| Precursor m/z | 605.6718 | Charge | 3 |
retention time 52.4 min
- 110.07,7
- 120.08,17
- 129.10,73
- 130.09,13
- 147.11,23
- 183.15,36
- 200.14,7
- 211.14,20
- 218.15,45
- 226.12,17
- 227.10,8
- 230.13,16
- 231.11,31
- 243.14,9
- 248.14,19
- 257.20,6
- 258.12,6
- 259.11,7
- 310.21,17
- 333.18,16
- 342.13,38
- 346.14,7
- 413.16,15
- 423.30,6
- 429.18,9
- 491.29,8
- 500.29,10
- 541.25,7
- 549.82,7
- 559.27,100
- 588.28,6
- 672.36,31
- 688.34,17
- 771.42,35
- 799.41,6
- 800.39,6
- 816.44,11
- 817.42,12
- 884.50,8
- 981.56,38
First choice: QFSTNKKPIVLPEDAK (99%)
PTMs: none; Elemental formula: C82H135N21O25; Calculated mass: 1813.9938 Da; Mass error: -0.1 ppm; Bond coverage: 8 of 15; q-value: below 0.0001; Order taken from the database: Q1-K7, P12-E13
Peak assignments: 147.11 [y1]; 218.15 [y2]; 333.18 [y3]; 559.27 [y5]; 672.36 [y6]; 771.42 [y7]; 884.50 [y8]; 981.56 [y9]; 491.29 [y9++]; 129.10 [y1-H2O]; 130.09 [y1-NH3]; 200.14 [y2-H2O]; 258.12 [b2-H2O]; 259.11 [b2-NH3]; 346.14 [b3-NH3]; 688.34 [b6-H2O]; 816.44 [b7-H2O]; 817.42 [b7-NH3]; 248.14 [a2]; 183.15 [int PI-CO]; 211.14 [int PI]; 227.10 [int PE]; 243.14 [int NK]; 257.20 [int KK]; 310.21 [int PIV]; 342.13 [int PED]; 413.16 [int PEDA]; 423.30 [int PIVL]; 120.08 [imm F]

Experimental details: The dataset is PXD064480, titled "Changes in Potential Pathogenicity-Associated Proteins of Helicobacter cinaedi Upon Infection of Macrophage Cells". The specimen is from Helicobacter cinaedi CCUG 18818 = ATCC BAA-847. Sample details: strain: ATCC BAA-847. Protease for the digest: trypsin. Data acquired on Q Exactive HF.